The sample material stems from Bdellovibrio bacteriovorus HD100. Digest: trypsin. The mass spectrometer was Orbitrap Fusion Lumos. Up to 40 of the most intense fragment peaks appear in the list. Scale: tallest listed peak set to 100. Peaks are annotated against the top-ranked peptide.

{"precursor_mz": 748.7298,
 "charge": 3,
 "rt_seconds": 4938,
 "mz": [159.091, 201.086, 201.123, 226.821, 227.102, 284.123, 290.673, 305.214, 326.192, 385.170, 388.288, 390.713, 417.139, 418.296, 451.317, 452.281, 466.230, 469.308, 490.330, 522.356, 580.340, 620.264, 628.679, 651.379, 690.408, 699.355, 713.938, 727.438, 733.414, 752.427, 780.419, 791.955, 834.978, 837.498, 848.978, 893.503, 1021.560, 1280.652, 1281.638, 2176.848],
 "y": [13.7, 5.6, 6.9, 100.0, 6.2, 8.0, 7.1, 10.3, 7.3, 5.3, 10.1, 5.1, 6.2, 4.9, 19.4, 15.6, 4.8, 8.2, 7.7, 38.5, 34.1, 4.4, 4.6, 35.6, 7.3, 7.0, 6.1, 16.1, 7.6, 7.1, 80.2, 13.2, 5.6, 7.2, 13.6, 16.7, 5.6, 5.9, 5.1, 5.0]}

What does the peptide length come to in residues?
The peptide is 14 residues long.

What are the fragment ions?
780.419 is b4; 651.379 is b3; 580.340 is b2; 893.503 is b5; 727.438 is b8++; 452.281 is b1; 159.091 is imm(W); 848.978 is b10++; 791.955 is b9++; 305.214 is cleaved tag; 490.330 is int(GK(+304.21)); 733.414 is int(GK(+304.21)EN); 690.408 is int(AGK(+304.21)E); 752.427 is a4; 417.139 is int(WDD); 1280.652 is y8; 201.086 is int(AE); 1021.560 is b7

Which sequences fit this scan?
(+304.21)-FQAELAGK(+304.21)ENWDDI 0.99

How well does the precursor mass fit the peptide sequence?
With a calculated m/z of 748.7313, the error comes to -1.9 ppm.

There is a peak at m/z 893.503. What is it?
The ion observed at m/z 893.503 is b5. It represents the first 5 residues (FQAEL), charge 1+.